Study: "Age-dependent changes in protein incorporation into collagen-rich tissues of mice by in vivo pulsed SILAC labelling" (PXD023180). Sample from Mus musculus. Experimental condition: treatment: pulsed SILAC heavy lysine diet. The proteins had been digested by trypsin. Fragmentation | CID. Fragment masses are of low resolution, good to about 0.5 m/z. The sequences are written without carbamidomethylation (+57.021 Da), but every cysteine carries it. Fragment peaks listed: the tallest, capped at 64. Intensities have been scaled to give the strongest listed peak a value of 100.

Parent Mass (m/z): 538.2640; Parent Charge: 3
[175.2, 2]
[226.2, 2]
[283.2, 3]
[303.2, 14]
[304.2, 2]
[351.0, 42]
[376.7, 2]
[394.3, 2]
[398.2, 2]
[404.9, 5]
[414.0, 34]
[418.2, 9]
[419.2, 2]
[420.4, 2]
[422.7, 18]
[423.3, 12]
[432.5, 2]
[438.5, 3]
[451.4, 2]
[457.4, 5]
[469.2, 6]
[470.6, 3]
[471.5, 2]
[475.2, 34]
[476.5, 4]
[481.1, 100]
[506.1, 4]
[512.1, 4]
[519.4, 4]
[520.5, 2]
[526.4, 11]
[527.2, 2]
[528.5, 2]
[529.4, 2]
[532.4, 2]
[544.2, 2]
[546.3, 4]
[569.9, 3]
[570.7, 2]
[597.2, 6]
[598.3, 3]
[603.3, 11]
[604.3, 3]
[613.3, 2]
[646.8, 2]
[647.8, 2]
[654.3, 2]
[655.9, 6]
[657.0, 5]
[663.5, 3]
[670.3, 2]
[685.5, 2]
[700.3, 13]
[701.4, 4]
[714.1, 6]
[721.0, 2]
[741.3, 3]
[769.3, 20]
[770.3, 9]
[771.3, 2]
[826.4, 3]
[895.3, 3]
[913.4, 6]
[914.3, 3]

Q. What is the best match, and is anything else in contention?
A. GDAGPKGADGSPGKDGAR
Estimated confidence: 90%
Also possible: none found

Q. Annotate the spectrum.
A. y3 (303.2) | y4 (418.2) | y5 (546.3) | y6 (603.3) | y7 (700.3) | y7^2 (351.0) | y9^2 (422.7) | y16^2 (721.0) | y16^3 (481.1) | b9 (769.3) | b10 (826.4) | b10^2 (414.0) | b11 (913.4) | b15^2 (655.9) | y4 M+1 (419.2) | y6 M+1 (604.3) | y7 M+1 (701.4) | b11 M+1 (914.3)

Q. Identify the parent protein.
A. Collagen alpha-1(I) chain (Col1a1, P11087), residues 735 to 752.

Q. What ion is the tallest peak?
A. The peak at m/z 481.1 comes from y16^3, that is, the last 16 residues (AGPKGADGSPGKDGAR), charge 3+.

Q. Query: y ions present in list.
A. y3, y4, y5, y6, y7, y9 and y16.